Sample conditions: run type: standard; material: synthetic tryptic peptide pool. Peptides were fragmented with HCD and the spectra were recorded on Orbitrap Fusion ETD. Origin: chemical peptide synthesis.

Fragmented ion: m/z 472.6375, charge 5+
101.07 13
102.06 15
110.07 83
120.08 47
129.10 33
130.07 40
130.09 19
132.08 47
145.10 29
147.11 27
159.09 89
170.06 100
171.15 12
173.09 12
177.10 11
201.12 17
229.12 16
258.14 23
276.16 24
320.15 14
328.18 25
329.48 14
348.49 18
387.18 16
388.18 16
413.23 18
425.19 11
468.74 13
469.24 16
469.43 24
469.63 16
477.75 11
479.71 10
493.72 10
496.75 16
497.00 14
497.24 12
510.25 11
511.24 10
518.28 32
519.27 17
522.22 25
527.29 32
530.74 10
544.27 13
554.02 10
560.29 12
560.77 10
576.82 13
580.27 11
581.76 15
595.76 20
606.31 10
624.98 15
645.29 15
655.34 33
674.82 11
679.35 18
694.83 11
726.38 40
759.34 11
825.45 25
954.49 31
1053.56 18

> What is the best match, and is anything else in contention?
WTAQGHANHGFVVEVAHLEEK
Match probability: 99%

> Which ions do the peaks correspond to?
147.11 [y1], 276.16 [y2], 518.28 [y4], 655.34 [y5], 328.18 [y5++], 726.38 [y6], 825.45 [y7], 413.23 [y7++], 954.49 [y8], 477.75 [y8++], 1053.56 [y9], 527.29 [y9++], 576.82 [y10++], 560.29 [y15+++], 624.98 [y17+++], 530.74 [b10++], 129.10 [y1-H2O], 130.09 [y1-NH3], 258.14 [y2-H2O], 130.07 [y2-NH3++], 387.18 [y3-H2O], 388.18 [y3-NH3], 468.74 [y8-H2O++], 425.19 [b8-NH3++], 493.72 [b9-NH3++], 522.22 [b10-NH3++], 595.76 [b11-NH3++], 645.29 [b12-NH3++], 694.83 [b13-NH3++], 759.34 [b14-NH3++], 145.10 [int. TA-CO], 173.09 [int. TA], 201.12 [int. VE-CO], 229.12 [int. VE], 101.07 [imm(Q)], 102.06 [imm(E)], 110.07 [imm(H)], 120.08 [imm(F)], 159.09 [imm(W)]

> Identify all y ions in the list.
y1, y2, y4, y5, y6, y7, y8, y9, y10, y15 and y17.